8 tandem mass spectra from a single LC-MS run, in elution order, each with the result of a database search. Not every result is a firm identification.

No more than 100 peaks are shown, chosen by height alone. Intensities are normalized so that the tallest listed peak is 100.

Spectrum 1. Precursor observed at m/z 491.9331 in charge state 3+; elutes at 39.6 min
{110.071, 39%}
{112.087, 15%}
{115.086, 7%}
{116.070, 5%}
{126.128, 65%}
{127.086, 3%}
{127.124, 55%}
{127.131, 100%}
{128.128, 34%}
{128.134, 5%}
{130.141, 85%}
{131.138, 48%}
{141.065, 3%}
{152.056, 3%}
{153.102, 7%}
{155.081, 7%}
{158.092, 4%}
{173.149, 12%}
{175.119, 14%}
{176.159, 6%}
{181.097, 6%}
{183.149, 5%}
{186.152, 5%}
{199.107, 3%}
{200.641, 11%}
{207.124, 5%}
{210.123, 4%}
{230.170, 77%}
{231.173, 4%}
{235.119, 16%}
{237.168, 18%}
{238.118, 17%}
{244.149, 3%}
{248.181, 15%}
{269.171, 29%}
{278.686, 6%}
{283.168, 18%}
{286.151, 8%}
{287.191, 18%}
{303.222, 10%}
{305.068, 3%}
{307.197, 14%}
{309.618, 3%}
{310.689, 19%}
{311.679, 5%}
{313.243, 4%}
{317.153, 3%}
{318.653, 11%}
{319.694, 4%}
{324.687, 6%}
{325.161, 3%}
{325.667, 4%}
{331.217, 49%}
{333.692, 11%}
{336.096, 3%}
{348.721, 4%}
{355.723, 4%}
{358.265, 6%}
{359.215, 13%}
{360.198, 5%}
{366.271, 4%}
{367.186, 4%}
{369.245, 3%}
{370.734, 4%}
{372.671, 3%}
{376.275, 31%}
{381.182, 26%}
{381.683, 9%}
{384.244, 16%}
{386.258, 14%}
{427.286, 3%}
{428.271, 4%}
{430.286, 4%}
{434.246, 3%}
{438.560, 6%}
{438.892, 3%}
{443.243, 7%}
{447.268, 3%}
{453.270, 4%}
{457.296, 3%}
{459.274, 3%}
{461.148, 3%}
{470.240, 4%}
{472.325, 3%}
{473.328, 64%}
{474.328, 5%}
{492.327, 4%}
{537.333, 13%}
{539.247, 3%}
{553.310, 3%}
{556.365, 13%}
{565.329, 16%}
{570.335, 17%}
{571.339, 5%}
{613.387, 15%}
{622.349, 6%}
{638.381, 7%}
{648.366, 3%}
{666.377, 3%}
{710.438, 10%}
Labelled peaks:
  376.275 y_1 +K[TMT6plex]
  473.328 y_2 +P
  237.168 y_2 2+
  331.217 b_1 +[TMT6plex]-T
  428.271 b_2 +P
  565.329 b_3 +H
  283.168 b_3 2+
  666.377 b_4 +T
  333.692 b_4 2+
  358.265 y_1-H2O
  556.365 y_3-H3PO4
  278.686 y_3-H3PO4 2+
  613.387 y_4-H3PO4
  307.197 y_4-H3PO4 2+
  710.438 y_5-H3PO4
  355.723 y_5-H3PO4 2+
  648.366 b_4-H2O
  324.687 b_4-H2O 2+
  303.222 a_1
  537.333 a_3
  638.381 a_4
  459.274 precursor-H3PO4 3+
  336.096 PGT[Phospho] internal
  110.071 immonium H
  230.170 tag ion
  126.128 tag reporter
  127.124 tag reporter
  127.131 tag reporter
  128.128 tag reporter
  128.134 tag reporter
  130.141 tag reporter
  131.138 tag reporter
  231.173 tag ion iso1
  474.328 y_2 iso1
Possible peptides:
* [TMT6plex]-TPHTPGT[Phospho]PK[TMT6plex] (prob. 0.99)
Modified residues: a TMT 6/10/11-plex tag on the N-terminus, phosphorylation on T7 and a TMT 6/10/11-plex tag on K9 | Molecular formula: C57[13C]8H107N14[15N]2O20P | Theoretical neutral mass: 1472.7794 Da | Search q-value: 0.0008 | Protein match: Microtubule-associated protein 2 (MAP2, P11137) | Protein's organism: Homo sapiens

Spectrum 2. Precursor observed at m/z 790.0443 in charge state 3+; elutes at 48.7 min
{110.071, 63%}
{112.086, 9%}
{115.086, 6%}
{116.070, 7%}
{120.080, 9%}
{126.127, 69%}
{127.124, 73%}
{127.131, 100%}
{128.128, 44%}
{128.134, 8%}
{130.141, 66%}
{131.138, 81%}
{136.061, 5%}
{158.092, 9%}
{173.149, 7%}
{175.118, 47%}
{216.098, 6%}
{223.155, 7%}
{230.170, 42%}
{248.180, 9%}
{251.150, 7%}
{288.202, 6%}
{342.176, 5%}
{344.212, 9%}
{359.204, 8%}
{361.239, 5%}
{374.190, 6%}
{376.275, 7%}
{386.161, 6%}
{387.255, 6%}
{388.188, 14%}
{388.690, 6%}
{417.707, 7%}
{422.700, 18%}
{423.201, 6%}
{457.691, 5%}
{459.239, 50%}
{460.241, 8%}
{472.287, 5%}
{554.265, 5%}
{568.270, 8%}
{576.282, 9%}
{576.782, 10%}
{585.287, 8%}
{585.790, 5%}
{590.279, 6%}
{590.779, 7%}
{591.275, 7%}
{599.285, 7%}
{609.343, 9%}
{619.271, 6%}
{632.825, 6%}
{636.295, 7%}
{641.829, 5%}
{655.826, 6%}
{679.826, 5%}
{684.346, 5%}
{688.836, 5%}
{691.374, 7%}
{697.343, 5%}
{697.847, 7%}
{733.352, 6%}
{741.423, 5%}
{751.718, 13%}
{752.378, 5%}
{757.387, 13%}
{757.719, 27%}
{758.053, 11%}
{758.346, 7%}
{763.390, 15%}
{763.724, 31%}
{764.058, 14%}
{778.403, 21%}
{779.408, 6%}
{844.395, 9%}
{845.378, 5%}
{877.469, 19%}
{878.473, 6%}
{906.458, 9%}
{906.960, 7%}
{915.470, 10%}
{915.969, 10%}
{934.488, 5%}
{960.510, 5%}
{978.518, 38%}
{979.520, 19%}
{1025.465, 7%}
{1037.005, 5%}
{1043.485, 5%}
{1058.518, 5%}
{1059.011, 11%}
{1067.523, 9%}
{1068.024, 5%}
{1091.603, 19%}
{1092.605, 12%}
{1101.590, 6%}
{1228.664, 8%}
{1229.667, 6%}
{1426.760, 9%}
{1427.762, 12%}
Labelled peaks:
  175.118 y_1 +R
  288.202 y_2 +L
  691.374 y_6
  778.403 y_7 +S
  877.469 y_8 +V
  978.518 y_9 +T
  1091.603 y_10 +L
  1228.664 y_11 +H
  1426.760 y_13 +PT
  344.212 b_1 +[TMT6plex]-N
  459.239 b_2 +D
  619.271 b_3 +C[Carbamidomethyl]
  388.188 b_4 2+ +R
  158.092 y_1-NH3
  960.510 y_9-H2O
  906.458 y_16-H3PO4 2+
  758.346 b_4-NH3
  844.395 b_5-H3PO4
  422.700 b_5-H3PO4 2+
  590.279 b_8-H3PO4 2+
  697.343 b_10-H3PO4 2+
  591.275 a_3
  757.387 precursor-H3PO4 3+
  216.098 TN internal
  223.155 HL-CO internal
  251.150 HL internal
  110.071 immonium H
  112.086 immonium R-NH3
  230.170 tag ion
  126.127 tag reporter
  127.124 tag reporter
  127.131 tag reporter
  128.128 tag reporter
  128.134 tag reporter
  130.141 tag reporter
  131.138 tag reporter
  388.690 b_4 2+ iso1
  423.201 b_5-H3PO4 2+ iso1
  460.241 b_2 iso1
  590.779 b_8-H3PO4 2+ iso1
  697.847 b_10-H3PO4 2+ iso1
  757.719 precursor-H3PO4 3+ iso1
  758.053 precursor-H3PO4 3+ iso2
  779.408 y_7 iso1
  878.473 y_8 iso1
  906.960 y_16-H3PO4 2+ iso1
  979.520 y_9 iso1
  1092.605 y_10 iso1
  1229.667 y_11 iso1
  1427.762 y_13 iso1
Possible peptides:
* [TMT6plex]-NDC[Carbamidomethyl]RS[Phospho]PTHLTVSSTNTLR (prob. 0.99)
Modified residues: a TMT 6/10/11-plex tag on the N-terminus, carbamidomethylation on C3 and phosphorylation on S5 | Molecular formula: C90[13C]4H160N30[15N]O36PS | Theoretical neutral mass: 2367.1205 Da | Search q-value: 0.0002 | Protein match: Probable JmjC domain-containing histone demethylation protein 2C (JMJD1C, Q15652) | Protein's organism: Homo sapiens

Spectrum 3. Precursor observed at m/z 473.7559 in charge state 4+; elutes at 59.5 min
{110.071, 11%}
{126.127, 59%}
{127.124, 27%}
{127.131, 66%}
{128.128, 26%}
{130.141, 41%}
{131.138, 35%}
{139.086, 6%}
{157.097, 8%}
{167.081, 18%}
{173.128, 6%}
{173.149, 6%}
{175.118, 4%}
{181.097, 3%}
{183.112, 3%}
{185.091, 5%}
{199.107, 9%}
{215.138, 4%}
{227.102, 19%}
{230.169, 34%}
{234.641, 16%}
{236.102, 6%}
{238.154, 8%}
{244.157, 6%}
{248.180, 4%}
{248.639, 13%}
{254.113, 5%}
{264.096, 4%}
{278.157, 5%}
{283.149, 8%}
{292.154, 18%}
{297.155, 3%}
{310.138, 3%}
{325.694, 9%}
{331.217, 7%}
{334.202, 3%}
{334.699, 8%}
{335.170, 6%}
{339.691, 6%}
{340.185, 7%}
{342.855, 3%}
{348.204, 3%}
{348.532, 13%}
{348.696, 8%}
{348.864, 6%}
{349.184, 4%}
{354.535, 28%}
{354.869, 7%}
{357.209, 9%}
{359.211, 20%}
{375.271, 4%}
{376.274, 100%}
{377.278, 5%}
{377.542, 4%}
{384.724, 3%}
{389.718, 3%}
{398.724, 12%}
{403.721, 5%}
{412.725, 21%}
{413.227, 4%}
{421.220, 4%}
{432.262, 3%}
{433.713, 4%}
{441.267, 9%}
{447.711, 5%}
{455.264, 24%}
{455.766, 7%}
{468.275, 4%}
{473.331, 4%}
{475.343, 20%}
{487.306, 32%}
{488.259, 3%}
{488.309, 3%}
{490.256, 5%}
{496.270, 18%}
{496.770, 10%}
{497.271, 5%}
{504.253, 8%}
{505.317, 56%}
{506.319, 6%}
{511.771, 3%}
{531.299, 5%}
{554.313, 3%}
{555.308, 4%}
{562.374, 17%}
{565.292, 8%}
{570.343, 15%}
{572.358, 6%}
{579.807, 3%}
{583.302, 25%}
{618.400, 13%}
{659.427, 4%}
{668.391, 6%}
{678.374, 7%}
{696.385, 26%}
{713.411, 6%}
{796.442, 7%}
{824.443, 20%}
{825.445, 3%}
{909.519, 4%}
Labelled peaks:
  376.274 y_1 +K[TMT6plex]
  505.317 y_2 +E
  618.400 y_3 +L
  359.211 b_1 +[TMT6plex]-E
  496.270 b_2 +H
  248.639 b_2 2+
  583.302 b_3 +S
  292.154 b_3 2+
  696.385 b_4 +L
  348.696 b_4 2+
  824.443 b_5 +Q
  412.725 b_5 2+
  487.306 y_2-H2O
  244.157 y_2-H2O 2+
  565.292 b_3-H2O
  283.149 b_3-H2O 2+
  678.374 b_4-H2O
  339.691 b_4-H2O 2+
  403.721 b_5-H2O 2+
  331.217 a_1
  468.275 a_2
  555.308 a_3
  668.391 a_4
  157.097 PS-CO internal
  167.081 PS-H2O internal
  185.091 PS internal
  110.071 immonium H
  230.169 tag ion
  126.127 tag reporter
  127.124 tag reporter
  127.131 tag reporter
  128.128 tag reporter
  130.141 tag reporter
  131.138 tag reporter
  377.278 y_1 iso1
  413.227 b_5 2+ iso1
  488.309 y_2-H2O iso1
  497.271 b_2 iso1
  506.319 y_2 iso1
  825.445 b_5 iso1
Possible peptides:
* [TMT6plex]-EHSLQVS[Phospho]PSLEK[TMT6plex] (prob. 0.95)
Modified residues: a TMT 6/10/11-plex tag on the N-terminus, phosphorylation on S7 and a TMT 6/10/11-plex tag on K12 | Molecular formula: C74[13C]8H137N18[15N]2O28P | Theoretical neutral mass: 1890.9858 Da | Protein match: Kinesin-like protein KIF20A (KIF20A, O95235) | Protein's organism: Homo sapiens

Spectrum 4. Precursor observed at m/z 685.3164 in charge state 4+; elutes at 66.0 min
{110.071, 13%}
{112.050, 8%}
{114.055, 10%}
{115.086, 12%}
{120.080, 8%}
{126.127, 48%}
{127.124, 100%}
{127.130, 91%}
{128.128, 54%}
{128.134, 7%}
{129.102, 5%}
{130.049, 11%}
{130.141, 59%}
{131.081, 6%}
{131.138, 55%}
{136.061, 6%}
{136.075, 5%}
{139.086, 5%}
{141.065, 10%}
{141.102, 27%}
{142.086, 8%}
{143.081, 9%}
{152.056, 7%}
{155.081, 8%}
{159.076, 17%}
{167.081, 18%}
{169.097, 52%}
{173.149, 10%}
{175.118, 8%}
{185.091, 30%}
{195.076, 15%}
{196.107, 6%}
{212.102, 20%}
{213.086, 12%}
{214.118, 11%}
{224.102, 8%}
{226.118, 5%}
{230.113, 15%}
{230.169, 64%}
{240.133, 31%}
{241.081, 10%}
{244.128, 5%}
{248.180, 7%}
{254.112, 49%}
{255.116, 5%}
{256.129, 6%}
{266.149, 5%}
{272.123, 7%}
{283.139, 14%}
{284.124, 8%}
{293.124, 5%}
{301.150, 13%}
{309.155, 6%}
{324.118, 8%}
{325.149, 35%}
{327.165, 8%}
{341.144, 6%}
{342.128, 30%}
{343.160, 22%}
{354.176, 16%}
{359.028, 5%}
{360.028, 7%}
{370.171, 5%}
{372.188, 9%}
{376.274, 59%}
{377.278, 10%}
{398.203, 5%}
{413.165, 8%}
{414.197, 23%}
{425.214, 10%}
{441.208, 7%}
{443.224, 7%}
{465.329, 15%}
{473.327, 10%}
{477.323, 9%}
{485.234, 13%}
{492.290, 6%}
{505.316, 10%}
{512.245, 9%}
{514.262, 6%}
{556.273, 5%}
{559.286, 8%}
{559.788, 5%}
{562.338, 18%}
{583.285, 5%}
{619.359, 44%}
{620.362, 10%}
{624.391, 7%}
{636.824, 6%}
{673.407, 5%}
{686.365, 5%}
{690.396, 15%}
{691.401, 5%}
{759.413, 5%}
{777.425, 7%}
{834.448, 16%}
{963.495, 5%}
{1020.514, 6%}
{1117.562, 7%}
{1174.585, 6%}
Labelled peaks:
  376.274 y_1 +K[TMT6plex]
  505.316 y_2 +E
  562.338 y_3 +G
  619.359 y_4 +G
  690.396 y_5 +A
  777.425 y_6 +S
  834.448 y_7 +G
  963.495 y_8 +E
  1020.514 y_9 +G
  1117.562 y_10 +P
  559.286 y_10 2+
  1174.585 y_11 +G
  114.055 b_1 +[Acetyl]-A
  185.091 b_2 +A
  272.123 b_3 +S
  343.160 b_4 +A
  414.197 b_5 +A
  485.234 b_6 +A
  556.273 b_7 +A
  759.413 y_6-H2O
  167.081 b_2-H2O
  254.112 b_3-H2O
  325.149 b_4-H2O
  244.128 a_3
  212.102 GPG internal
  214.118 AAA internal
  230.113 ASA internal
  284.124 PGE internal
  301.150 ASAA internal
  309.155 PGPG internal
  341.144 GPGE internal
  230.169 tag ion
  126.127 tag reporter
  127.124 tag reporter
  127.130 tag reporter
  128.128 tag reporter
  128.134 tag reporter
  130.141 tag reporter
  131.138 tag reporter
  255.116 b_3-H2O iso1
  377.278 y_1 iso1
  559.788 y_10 2+ iso1
  620.362 y_4 iso1
  691.401 y_5 iso1
Possible peptides:
* [Acetyl]-AASAAAAS[Phospho]AAAASAASGSPGPGEGSAGGEK[TMT6plex] (prob. 0.40)
* [Acetyl]-AASAAAASAAAASAASGS[Phospho]PGPGEGSAGGEK[TMT6plex] (prob. 0.35)
* [Acetyl]-AASAAAASAAAAS[Phospho]AASGSPGPGEGSAGGEK[TMT6plex] (prob. 0.15)
* [Acetyl]-AASAAAASAAAASAAS[Phospho]GSPGPGEGSAGGEK[TMT6plex] (prob. 0.10)
Protein match: Transcription intermediary factor 1-beta (TRIM28, Q13263) | Protein's organism: Homo sapiens

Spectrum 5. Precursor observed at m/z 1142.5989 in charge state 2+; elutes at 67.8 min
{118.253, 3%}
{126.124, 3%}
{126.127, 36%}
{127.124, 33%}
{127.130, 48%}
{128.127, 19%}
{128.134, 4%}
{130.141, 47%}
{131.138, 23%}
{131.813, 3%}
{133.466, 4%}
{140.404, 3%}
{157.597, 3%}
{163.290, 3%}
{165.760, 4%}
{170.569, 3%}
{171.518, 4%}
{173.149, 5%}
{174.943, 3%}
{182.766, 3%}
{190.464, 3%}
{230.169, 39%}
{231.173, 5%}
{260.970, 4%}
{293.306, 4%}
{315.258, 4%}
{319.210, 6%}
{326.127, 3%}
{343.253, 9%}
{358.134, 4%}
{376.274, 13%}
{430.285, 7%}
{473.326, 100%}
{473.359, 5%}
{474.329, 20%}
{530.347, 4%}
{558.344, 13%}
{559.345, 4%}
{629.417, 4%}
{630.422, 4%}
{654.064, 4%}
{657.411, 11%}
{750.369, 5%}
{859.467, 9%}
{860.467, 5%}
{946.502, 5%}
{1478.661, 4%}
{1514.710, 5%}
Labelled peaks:
  376.274 y_1 +K[TMT6plex]
  473.326 y_2 +P
  343.253 b_1 +[TMT6plex]-L
  430.285 b_2 +S
  558.344 b_3 +Q
  657.411 b_4 +V
  859.467 b_6 +SD
  946.502 b_7 +S
  315.258 a_1
  530.347 a_3
  629.417 a_4
  230.169 tag ion
  126.124 tag reporter
  126.127 tag reporter
  127.124 tag reporter
  127.130 tag reporter
  128.127 tag reporter
  128.134 tag reporter
  130.141 tag reporter
  131.138 tag reporter
  231.173 tag ion iso1
  474.329 y_2 iso1
  559.345 b_3 iso1
  860.467 b_6 iso1
Possible peptides:
* [TMT6plex]-LSQVSDSVS[Phospho]GQTVVDPK[TMT6plex] (prob. 0.60)
* [TMT6plex]-LSQVSDSVSGQT[Phospho]VVDPK[TMT6plex] (prob. 0.35)
Protein match: Pre-mRNA-processing factor 6 (PRPF6, O94906) | Protein's organism: Homo sapiens

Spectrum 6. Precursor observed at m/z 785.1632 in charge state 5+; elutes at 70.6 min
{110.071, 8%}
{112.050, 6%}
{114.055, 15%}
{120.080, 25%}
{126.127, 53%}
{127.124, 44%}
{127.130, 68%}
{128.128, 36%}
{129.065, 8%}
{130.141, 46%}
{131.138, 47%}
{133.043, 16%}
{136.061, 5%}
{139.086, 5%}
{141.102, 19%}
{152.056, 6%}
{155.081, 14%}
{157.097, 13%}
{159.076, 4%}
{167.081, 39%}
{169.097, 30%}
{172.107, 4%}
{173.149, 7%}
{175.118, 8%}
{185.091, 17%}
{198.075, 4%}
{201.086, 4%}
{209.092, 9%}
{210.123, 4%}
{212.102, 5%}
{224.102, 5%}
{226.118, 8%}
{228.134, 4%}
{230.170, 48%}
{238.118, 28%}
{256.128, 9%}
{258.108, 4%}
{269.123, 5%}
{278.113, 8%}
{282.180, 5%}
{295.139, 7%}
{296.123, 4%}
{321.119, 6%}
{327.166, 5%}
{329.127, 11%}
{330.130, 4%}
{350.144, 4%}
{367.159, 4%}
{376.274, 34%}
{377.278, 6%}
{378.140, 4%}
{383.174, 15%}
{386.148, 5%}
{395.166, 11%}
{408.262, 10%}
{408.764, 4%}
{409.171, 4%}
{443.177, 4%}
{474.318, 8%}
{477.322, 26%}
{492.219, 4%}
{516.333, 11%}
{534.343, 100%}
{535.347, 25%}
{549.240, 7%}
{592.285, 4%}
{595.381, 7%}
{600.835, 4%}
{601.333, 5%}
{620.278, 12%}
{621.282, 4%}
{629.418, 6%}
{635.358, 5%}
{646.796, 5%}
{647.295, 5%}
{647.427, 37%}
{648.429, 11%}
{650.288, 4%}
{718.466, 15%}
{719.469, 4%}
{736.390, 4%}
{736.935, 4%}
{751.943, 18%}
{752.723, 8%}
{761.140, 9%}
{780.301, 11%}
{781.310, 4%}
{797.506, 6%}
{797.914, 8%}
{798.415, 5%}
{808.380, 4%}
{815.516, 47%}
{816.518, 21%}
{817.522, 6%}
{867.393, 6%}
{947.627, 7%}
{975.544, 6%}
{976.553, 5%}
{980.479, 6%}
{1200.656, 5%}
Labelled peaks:
  376.274 y_1 +K[TMT6plex]
  477.322 y_2 +T
  534.343 y_3 +G
  647.427 y_4 +L
  718.466 y_5 +A
  815.516 y_6 +P
  408.262 y_6 2+
  975.544 y_7 +C[Carbamidomethyl]
  1200.656 y_10 +PGA
  600.835 y_10 2+
  114.055 b_1 +[Acetyl]-A
  516.333 y_3-H2O
  629.418 y_4-H2O
  797.506 y_6-H2O
  797.914 y_16-H3PO4 2+
  409.171 b_4-H2O
  646.796 b_13-NH3 2+
  212.102 PGG internal
  226.118 APG internal
  238.118 PSA-H2O internal
  256.128 PSA internal
  258.108 GAE internal
  269.123 PGGG internal
  282.180 PAL internal
  327.166 PSAA internal
  329.127 AC[Carbamidomethyl]P internal
  386.148 PGAC[Carbamidomethyl] internal
  110.071 immonium H
  120.080 immonium F
  133.043 immonium C(cam)
  230.170 tag ion
  126.127 tag reporter
  127.124 tag reporter
  127.130 tag reporter
  128.128 tag reporter
  130.141 tag reporter
  131.138 tag reporter
  330.130 AC[Carbamidomethyl]P internal iso1
  377.278 y_1 iso1
  408.764 y_6 2+ iso1
  535.347 y_3 iso1
  601.333 y_10 2+ iso1
  647.295 b_13-NH3 2+ iso1
  648.429 y_4 iso1
  719.469 y_5 iso1
  798.415 y_16-H3PO4 2+ iso1
  816.518 y_6 iso1
  817.522 y_6 iso2
  976.553 y_7 iso1
Possible peptides:
* [Acetyl]-AEPSAATQSHSISSSSFGAEPSAPGGGGS[Phospho]PGAC[Carbamidomethyl]PALGTK[TMT6plex] (prob. 0.35)
* [Acetyl]-AEPSAAT[Phospho]QSHSISSSSFGAEPSAPGGGGSPGAC[Carbamidomethyl]PALGTK[TMT6plex] (prob. 0.10)
* [Acetyl]-AEPS[Phospho]AATQSHSISSSSFGAEPSAPGGGGSPGAC[Carbamidomethyl]PALGTK[TMT6plex] (prob. 0.10)
* [Acetyl]-AEPSAATQSHS[Phospho]ISSSSFGAEPSAPGGGGSPGAC[Carbamidomethyl]PALGTK[TMT6plex] (prob. 0.05)
* other (prob. 0.40)

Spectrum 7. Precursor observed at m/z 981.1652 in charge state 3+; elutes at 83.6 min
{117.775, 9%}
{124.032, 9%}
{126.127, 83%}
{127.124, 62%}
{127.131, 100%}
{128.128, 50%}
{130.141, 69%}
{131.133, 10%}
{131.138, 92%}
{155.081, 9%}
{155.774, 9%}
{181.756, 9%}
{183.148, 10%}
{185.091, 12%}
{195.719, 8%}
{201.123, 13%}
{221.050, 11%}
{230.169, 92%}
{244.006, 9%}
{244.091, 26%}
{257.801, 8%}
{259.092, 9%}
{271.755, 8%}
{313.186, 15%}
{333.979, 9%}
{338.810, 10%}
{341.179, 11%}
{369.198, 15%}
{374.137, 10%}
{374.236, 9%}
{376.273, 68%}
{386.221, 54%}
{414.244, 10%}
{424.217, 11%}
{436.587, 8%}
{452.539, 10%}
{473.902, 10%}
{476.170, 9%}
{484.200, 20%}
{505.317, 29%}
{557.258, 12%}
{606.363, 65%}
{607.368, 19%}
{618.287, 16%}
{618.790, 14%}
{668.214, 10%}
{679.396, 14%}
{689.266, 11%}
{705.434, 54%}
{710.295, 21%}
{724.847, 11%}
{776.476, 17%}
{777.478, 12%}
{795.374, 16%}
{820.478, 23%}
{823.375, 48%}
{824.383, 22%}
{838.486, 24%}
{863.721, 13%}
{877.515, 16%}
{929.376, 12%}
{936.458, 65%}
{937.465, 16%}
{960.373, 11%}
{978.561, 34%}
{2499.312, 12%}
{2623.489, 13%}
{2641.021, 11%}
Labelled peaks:
  376.273 y_1 +K[TMT6plex]
  505.317 y_2 +E
  606.363 y_3 +T
  705.434 y_4 +V
  776.476 y_5 +A
  877.515 y_6 +T
  978.561 y_7 +T
  484.200 b_2 +[TMT6plex]-SS[Phospho]
  710.295 b_4 +PE
  823.375 b_5 +L
  936.458 b_6 +L
  386.221 b_2-H3PO4
  838.486 b_6-H3PO4
  185.091 PS internal
  201.123 VT internal
  244.091 EN internal
  341.179 PSGV internal
  230.169 tag ion
  126.127 tag reporter
  127.124 tag reporter
  127.131 tag reporter
  128.128 tag reporter
  130.141 tag reporter
  131.133 tag reporter
  131.138 tag reporter
  607.368 y_3 iso1
  777.478 y_5 iso1
  824.383 b_5 iso1
  937.465 b_6 iso1
Possible peptides:
* [TMT6plex]-SS[Phospho]PELLPSGVTDENEVTTAVTEK[TMT6plex] (prob. 0.80)
* [TMT6plex]-S[Phospho]SPELLPSGVTDENEVTTAVTEK[TMT6plex] (prob. 0.15)
Protein match: Epidermal growth factor receptor substrate 15 (EPS15, P42566) | Protein's organism: Homo sapiens

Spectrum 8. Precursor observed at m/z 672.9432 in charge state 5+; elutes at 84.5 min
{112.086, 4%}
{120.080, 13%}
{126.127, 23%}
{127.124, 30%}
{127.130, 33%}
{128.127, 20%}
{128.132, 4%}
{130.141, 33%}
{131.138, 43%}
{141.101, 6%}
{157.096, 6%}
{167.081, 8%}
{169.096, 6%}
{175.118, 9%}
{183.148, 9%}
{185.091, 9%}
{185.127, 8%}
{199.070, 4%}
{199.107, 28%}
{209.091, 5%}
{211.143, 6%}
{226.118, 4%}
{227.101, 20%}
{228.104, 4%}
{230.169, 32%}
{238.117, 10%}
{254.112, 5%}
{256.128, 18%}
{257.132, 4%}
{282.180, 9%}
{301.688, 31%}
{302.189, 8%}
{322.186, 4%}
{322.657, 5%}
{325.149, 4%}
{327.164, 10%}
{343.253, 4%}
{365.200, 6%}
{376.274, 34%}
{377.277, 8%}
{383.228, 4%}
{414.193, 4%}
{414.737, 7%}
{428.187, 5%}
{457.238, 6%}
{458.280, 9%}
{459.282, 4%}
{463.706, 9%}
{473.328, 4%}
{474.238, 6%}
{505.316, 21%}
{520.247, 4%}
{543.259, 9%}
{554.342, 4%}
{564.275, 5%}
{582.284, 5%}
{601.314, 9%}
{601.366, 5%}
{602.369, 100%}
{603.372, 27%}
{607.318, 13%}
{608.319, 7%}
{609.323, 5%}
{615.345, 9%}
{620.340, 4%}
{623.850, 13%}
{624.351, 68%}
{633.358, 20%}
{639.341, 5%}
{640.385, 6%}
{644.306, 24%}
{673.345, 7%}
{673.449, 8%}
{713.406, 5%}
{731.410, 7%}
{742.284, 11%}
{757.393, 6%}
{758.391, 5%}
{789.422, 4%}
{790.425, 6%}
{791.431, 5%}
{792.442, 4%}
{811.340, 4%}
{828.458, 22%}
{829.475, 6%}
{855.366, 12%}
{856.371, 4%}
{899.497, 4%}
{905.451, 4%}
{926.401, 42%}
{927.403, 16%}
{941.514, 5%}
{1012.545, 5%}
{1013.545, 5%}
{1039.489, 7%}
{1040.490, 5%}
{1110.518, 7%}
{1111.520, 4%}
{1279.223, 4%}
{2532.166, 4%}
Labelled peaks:
  376.274 y_1 +K[TMT6plex]
  505.316 y_2 +E
  602.369 y_3 +P
  301.688 y_3 2+
  731.410 y_4 +E
  828.458 y_5 +P
  414.737 y_5 2+
  899.497 y_6 +A
  474.238 b_2 +[TMT6plex]-ED
  742.284 b_4 +S[Phospho]T
  855.366 b_5 +L
  926.401 b_6 +A
  1039.489 b_7 +L
  1110.518 b_8 +A
  713.406 y_4-H2O
  543.259 b_3-H3PO4
  644.306 b_4-H3PO4
  757.393 b_5-H3PO4
  941.514 b_7-H3PO4
  1012.545 b_8-H3PO4
  238.117 PAS-H2O internal
  256.128 PAS internal
  282.180 PLA internal
  327.164 PSAA internal
  383.228 PLAT internal
  230.169 tag ion
  126.127 tag reporter
  127.124 tag reporter
  127.130 tag reporter
  128.127 tag reporter
  128.132 tag reporter
  130.141 tag reporter
  131.138 tag reporter
  257.132 PAS internal iso1
  302.189 y_3 2+ iso1
  377.277 y_1 iso1
  603.372 y_3 iso1
  758.391 b_5-H3PO4 iso1
  856.371 b_5 iso1
  927.403 b_6 iso1
  1013.545 b_8-H3PO4 iso1
  1040.490 b_7 iso1
  1111.520 b_8 iso1
Possible peptides:
* [TMT6plex]-EDS[Phospho]TLALAVGSESPLATPASPSAAPEPEK[TMT6plex] (prob. 0.80)
* [TMT6plex]-EDST[Phospho]LALAVGSESPLATPASPSAAPEPEK[TMT6plex] (prob. 0.10)
Protein match: Uncharacterized protein KIAA1671 (KIAA1671, Q9BY89) | Protein's organism: Homo sapiens

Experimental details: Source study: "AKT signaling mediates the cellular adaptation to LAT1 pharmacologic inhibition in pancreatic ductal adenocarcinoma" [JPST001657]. The material is from Homo sapiens. Protease used: trypsin. Tandem mass spectra were obtained on Q Exactive.